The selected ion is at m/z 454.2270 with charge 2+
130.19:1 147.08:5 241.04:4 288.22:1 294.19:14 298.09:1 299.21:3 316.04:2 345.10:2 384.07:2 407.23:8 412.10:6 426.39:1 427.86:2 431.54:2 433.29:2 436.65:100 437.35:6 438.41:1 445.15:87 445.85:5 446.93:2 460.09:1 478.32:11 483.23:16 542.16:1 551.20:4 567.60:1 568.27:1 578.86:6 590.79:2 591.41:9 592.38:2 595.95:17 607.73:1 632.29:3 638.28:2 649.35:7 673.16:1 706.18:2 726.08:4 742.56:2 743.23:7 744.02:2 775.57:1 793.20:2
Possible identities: {"EEGNALFK": "99%"}
PTMs: none; Formula: C40H62N10O14; Mass error: -5.8 ppm; Share of listed intensity explained: 44%; Neutral mass: 906.439 Da
Fragment ions: {"y1+": 147.08, "b2-H2O+": 241.04, "y2+": 294.19, "y3+": 407.23, "b4-H2O+": 412.10, "p-H2O++": 445.15, "y4+": 478.32, "b5-H2O+": 483.23, "y6-NH3+": 632.29, "y6+": 649.35}

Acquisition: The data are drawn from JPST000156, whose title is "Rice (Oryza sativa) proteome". The biological material was derived from Oryza sativa. Sample conditions: material: undifferentiated cultured cells; extract: tryptic digest; fraction: IEF fraction 1. For digestion, trypsin was used. Mass spectrometer: LTQ Orbitrap. Fragment tolerance: 0.5 m/z.